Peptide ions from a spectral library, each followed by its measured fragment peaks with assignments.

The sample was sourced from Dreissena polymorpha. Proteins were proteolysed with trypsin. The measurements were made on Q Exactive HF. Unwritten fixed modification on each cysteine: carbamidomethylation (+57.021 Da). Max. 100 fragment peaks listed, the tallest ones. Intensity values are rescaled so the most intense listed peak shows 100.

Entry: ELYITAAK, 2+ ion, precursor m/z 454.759
	666.381;14 y6
	666.180;2
	620.303;13
	575.321;3
	548.316;9
	503.317;17 y5
	390.235;38 y4
	360.192;3
	289.185;12 y3
	288.203;24
	277.155;6 internal-LY
	268.165;2
	249.160;18 internal-LY-CO
	244.130;3 internal-TAA
	225.123;3 b2-H2O
	218.150;23 y2
	215.139;38 a2
	213.551;9
	200.139;3 y2-H2O
	197.129;30
	183.113;3
	175.119;20
	173.128;3
	173.093;7 internal-TA
	171.149;3
	159.092;4
	158.093;4
	147.113;25 y1
	145.097;2 internal-TA-CO
	141.103;3
	137.225;2
	136.076;88 Y immonium
	130.086;17 y1-NH3
	130.066;3
	129.102;38 y1-H2O
	129.066;7
	127.087;3
	120.081;21
	110.072;9
	104.053;9
	102.055;10 a1
	101.072;6
	94.516;2
	88.040;2
	86.097;100 L/I immonium
	84.081;23 K-NH3 immonium
	84.045;15 E-H2O immonium
	74.061;6 T immonium
	72.082;19
	70.066;15
Certainty: 99%

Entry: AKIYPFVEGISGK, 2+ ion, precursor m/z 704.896
	1209.662;8 y11
	1096.564;19 y10
	1078.534;1
	933.504;43 y9
	902.467;2
	901.480;6
	888.451;1
	836.448;6 y8
	806.413;4
	787.409;2
	778.424;4
	739.414;1
	730.372;2
	702.372;1
	689.389;9 y7
	643.345;5 internal-PFVEGI
	636.302;1
	615.356;6
	614.355;4
	590.312;12 y6
	572.304;2 y6-H2O
	547.294;1
	530.263;7 internal-PFVEG
	502.267;2
	476.290;8 b4
	473.240;7 internal-PFVE
	467.256;7 y9++
	461.272;14 y5
	448.293;5 a4
	433.246;12
	408.191;2 internal-YPF
	405.250;9 internal-KIY
	404.251;2 y4
	363.204;2
	346.175;2
	345.193;2 y7++
	344.197;8 internal-PFV
	330.166;2
	320.160;8
	314.145;2
	313.223;22 b3
	296.194;1 b3-NH3
	295.213;15 b3-H2O
	291.165;12 y3
	291.132;2
	286.141;2 internal-VEG
	277.155;5 internal-IY
	270.181;12
	270.148;1
	262.153;1
	249.161;7 internal-IY-CO
	247.144;4 internal-FV
	245.128;10 internal-PF
	244.093;1
	243.109;2
	241.156;2
	240.134;2
	229.118;4 internal-VE
	226.118;1
	226.082;2
	224.176;2
	217.134;5 internal-PF-CO
	216.098;2
	215.140;6
	214.089;4
	204.133;7 y2
	201.123;6 internal-IS
	201.087;1
	200.139;39 b2
	197.165;2
	187.144;18
	187.087;1
	185.165;2
	183.149;1
	183.113;6 b2-NH3
	175.119;12
	173.129;2 internal-IS-CO
	170.060;2
	159.092;11
	159.077;2
	158.092;2
	157.133;1
	157.097;1
	155.118;4
	147.113;10 y1
	143.118;2
	141.102;1
	139.087;1
	136.076;16 Y immonium
	133.043;2
	131.081;1
	130.086;6 y1-NH3
	130.065;5
	129.102;100 y1-H2O
	129.066;2
	127.087;10
	120.081;11 F immonium
	110.072;12
	102.055;4 E immonium
	101.071;7
Certainty: 99%

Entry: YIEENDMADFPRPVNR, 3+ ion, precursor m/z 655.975
	1071.577;10 y9
	1068.596;11
	1067.584;2
	1054.544;7 y9-NH3
	1011.553;3
	983.508;8 y8-NH3
	972.510;5
	956.970;2
	901.920;4 y15++
	897.541;2
	885.502;6 y7
	868.482;11 y7-NH3
	857.475;2
	845.385;42 y14++
	836.877;17 y14-NH3++
	836.374;12 y14-H2O++
	827.872;5
	820.413;2
	783.489;2
	780.862;19 y13++
	778.422;2
	772.842;2
	771.853;6 y13-H2O++
	729.402;2
	721.411;19 y6-NH3
	716.343;20 y12++
	707.827;5 y12-NH3++
	673.365;2
	670.404;6
	669.402;5
	659.320;8 y11++
	646.369;5
	637.278;2
	624.334;2
	623.314;2
	601.808;38 y10++
	585.301;21
	582.337;2
	571.336;6
	570.334;6
	567.289;1
	539.297;2
	536.291;9 y9++
	510.230;2
	500.769;5 y8++
	493.208;1
	488.159;2 internal-EEND
	485.283;15 y4
	471.149;2
	470.152;11
	468.257;2 y4-NH3
	457.252;10
	453.124;1
	443.256;92 y7++
	434.744;6 y7-NH3++
	405.218;1
	369.720;7 y6++
	361.208;2 y6-NH3++
	359.121;2 internal-END
	355.124;4
	341.108;2 internal-END-H2O
	288.204;1
	277.154;13 b2
	272.171;28
	272.137;2 y2-NH3
	259.092;5 internal-EE
	255.143;2
	249.159;93 a2
	243.134;3 internal-IE
	241.082;2 internal-EE-H2O
	235.109;1
	230.076;6 internal-ND
	215.139;5 internal-IE-CO
	214.156;6
	213.742;7
	213.088;3
	204.138;5
	197.129;6 internal-PV
	196.144;2
	195.077;1
	183.150;1
	175.119;24 y1
	168.068;1
	159.091;9
	159.079;2
	147.043;1
	136.076;100 Y immonium
Certainty: 99%

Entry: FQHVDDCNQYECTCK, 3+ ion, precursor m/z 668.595
	971.373;13
	902.340;13 b7
	870.321;14
	860.325;82 y6
	742.316;41 b6
	709.408;18
	697.260;72 y5
	679.256;44 y5-H2O
	568.222;66 y4
	512.261;20 b4
	504.155;10
	467.187;34 internal-HVDD
	413.191;57 b3
	408.190;51 y3
	371.661;12 b6++
	361.026;36
	359.028;100
	355.071;14
	352.162;11 internal-HVD
	307.143;73 y2
	266.160;16
	262.085;14 internal-CT
	251.149;10
	249.095;10
	237.134;15 internal-HV
	221.103;11
	213.806;36
	209.140;19 internal-HV-CO
	203.066;10
	175.119;36
	167.056;13
	165.104;10
Certainty: 99%

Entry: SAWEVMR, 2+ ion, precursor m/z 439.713
	720.350;37 y5
	693.413;2
	589.276;2
	534.270;71 y4
	517.255;2
	516.259;14 y4-H2O
	486.265;3
	415.199;3 internal-WEV
	405.228;42 y3
	388.200;3 y3-NH3
	357.224;7
	352.166;10 y5-NH3++
	347.101;4
	345.155;3 b3
	328.163;2
	319.111;9
	316.128;11 internal-WE
	306.160;13 y2
	299.102;9
	289.132;12 y2-NH3
	288.133;3 internal-WE-CO
	271.107;2
	258.125;3 internal-AW
	233.164;3
	231.117;2 internal-VM
	230.127;6 internal-AW-CO
	229.118;5 internal-EV
	225.101;2
	216.101;6
	203.121;2 internal-VM-CO
	190.069;7
	187.086;11
	175.119;36 y1
	174.070;2
	170.060;27
	159.091;99 W immonium
	159.076;27 b2
	158.092;3 y1-NH3
	132.081;12
	131.129;2
	131.081;100 a2
	130.065;9
	129.102;2
	120.081;6
	112.087;2 R-NH3 immonium
	104.053;5 M immonium
	99.056;3
	87.056;11
	86.116;2
	86.097;13
	84.081;2
	72.081;3 V immonium
	70.066;9
Certainty: 98%